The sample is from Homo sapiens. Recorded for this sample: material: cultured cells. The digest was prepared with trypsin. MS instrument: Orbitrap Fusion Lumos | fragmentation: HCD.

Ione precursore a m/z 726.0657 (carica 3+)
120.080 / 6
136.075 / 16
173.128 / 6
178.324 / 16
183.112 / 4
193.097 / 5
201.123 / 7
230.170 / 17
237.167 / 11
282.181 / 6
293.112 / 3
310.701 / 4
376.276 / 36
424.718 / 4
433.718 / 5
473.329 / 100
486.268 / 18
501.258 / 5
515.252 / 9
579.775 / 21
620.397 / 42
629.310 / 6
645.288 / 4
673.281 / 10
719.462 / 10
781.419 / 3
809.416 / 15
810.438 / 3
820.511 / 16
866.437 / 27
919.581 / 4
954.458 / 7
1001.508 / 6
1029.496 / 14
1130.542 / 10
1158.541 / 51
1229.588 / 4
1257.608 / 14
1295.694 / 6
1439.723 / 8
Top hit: ERVTPPEGYEVVTVFPK(tmt)
Certainty: confident
Modifications: a TMT 6/10/11-plex tag on K17; Chemical formula: C98[13C]4H159N22[15N]O29; Calculated monoisotopic mass: 2175.1779 Da; Precursor mass error: -1.2 ppm; Share of listed intensity explained: 90%; Protein: PDZ and LIM domain protein 1 (PDLIM1, O00151); Protein's organism: Homo sapiens; Observed mass: 2175.175 Da; Order taken from the database: E1-T4, P5-E7
What each peak is: {"y2": 473.33, "b10": 1158.54, "y3": 620.40, "y1": 376.28, "b8": 866.44, "b10^2": 579.78, "b4": 486.27, "intact tag": 230.17, "y5": 820.51, "imm. Y": 136.08, "b7": 809.42, "b9": 1029.50, "b11": 1257.61, "y2^2": 237.17, "y4": 719.46, "a10": 1130.54, "internal PPEGYE": 673.28, "b9^2": 515.25, "b13-18": 1439.72, "internal VT": 201.12, "internal VT-28": 173.13, "a9": 1001.51, "b11^2": 629.31, "imm. F": 120.08, "b8^2": 433.72, "y6": 919.58, "y3^2": 310.70, "internal VT-18": 183.11, "b8-18^2": 424.72, "internal YE": 293.11, "a7": 781.42}